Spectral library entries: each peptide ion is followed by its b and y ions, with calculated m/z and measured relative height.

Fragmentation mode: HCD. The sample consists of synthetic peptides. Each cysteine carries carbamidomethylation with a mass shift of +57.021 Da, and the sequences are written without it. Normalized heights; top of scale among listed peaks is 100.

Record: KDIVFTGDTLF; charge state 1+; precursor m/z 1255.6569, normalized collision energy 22
456.282 5.0 b4
603.350 19.0 b5
704.398 19.0 b6
761.419 6.0 b7
800.383 19.0 y7
876.446 35.0 b8
899.451 6.0 y8
977.494 31.0 b9
1012.535 6.0 y9
1090.578 100.0 b10

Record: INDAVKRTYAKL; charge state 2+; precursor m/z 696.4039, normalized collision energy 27
260.197 14.3 y2
525.327 14.3 y9++
582.840 7.1 y10++
630.857 100.0 b11++
639.862 42.8 y11++
879.541 7.1 y7
1132.611 14.3 b10

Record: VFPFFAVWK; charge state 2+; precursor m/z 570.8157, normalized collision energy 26
147.113 1.0 y1
247.144 13.0 b2
333.192 2.0 y2
432.261 1.0 y3
447.747 100.0 y7++
503.298 2.0 y4
521.281 6.0 y8++
650.366 10.0 y5
797.434 6.0 y6
894.487 49.0 y7